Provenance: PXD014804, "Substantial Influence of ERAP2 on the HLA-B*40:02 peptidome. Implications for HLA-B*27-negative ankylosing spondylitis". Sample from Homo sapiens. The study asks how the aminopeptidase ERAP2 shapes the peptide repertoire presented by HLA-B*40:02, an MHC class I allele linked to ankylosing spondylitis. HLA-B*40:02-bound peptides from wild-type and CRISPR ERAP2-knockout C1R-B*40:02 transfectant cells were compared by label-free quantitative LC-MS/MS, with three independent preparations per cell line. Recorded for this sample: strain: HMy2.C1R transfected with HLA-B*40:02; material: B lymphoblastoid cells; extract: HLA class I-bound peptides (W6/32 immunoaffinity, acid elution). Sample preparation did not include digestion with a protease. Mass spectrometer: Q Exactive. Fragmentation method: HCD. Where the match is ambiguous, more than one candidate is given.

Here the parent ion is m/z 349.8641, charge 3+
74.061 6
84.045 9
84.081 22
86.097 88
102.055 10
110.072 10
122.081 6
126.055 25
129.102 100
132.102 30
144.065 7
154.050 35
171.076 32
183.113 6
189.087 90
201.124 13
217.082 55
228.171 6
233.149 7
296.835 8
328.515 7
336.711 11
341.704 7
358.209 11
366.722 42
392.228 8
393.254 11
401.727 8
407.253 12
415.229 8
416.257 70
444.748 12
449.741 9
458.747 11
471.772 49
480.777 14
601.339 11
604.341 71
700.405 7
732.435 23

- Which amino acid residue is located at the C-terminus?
  L/I, that is, leucine or isoleucine.

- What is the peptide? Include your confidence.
  SEVKSRQTL - 0.99

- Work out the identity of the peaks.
  a2 (189.087), L/I immonium (86.097), y5 (604.341), y7 2+ (416.257), b2 (217.082), y8-H2O 2+ (471.772), y6 2+ (366.722), y1 (132.102), y6 (732.435), K-NH3 immonium (84.081), y8 2+ (480.777), y7-H2O 2+ (407.253), b8 2+ (458.747), y6-NH3 2+ (358.209), E immonium (102.055), b8-H2O 2+ (449.741), E-H2O immonium (84.045), y2 (233.149), T immonium (74.061), int VK (228.171)

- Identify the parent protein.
  Lymphocyte antigen 75 (LY75, O60449), residues 1093 to 1101.